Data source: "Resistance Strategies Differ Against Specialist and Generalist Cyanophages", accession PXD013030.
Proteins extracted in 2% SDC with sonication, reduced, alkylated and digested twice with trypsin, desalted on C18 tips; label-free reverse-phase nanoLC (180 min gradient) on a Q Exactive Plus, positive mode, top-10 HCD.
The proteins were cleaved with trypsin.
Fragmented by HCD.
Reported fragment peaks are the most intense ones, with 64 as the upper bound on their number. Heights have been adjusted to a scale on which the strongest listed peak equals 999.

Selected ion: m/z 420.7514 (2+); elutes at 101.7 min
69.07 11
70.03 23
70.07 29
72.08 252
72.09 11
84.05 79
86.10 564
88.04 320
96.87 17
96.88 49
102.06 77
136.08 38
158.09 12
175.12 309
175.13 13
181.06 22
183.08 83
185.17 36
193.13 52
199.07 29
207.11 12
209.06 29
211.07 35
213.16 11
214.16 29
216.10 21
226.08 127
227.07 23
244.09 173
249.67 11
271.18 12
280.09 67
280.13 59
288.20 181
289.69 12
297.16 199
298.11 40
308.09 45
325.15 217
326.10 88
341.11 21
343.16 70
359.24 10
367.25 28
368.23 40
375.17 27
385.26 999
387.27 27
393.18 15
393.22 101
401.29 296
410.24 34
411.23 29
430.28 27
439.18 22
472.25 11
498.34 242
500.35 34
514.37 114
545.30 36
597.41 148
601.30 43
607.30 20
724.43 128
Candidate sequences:
- ENVIPLR - 0.99
PTMs: none | Formula: C37H65N11O11 | Calculated mass: 839.4865 Da | Error: +2.1 ppm | Share of listed intensity explained: 62% | Bond coverage: 5 of 6 | Neutral mass: 839.488 Da
Peaks accounted for:
- Imm-P, 70.07
- Imm-V, 72.08
- Imm-E-18, 84.05
- Imm-L/I, 86.10
- a1, 102.06
- y1-17, 158.09
- y1, 175.12
- internal VI-28, 185.17
- internal VI, 213.16
- a2, 216.10
- b2-18, 226.08
- b2-17, 227.07
- b2, 244.09
- y4^2+, 249.67
- y2-17, 271.18
- y2, 288.20
- b3-18, 325.15
- b3, 343.16
- y3-18, 367.25
- y3-17, 368.23
- y3, 385.26
- y4, 498.34
- y5, 597.41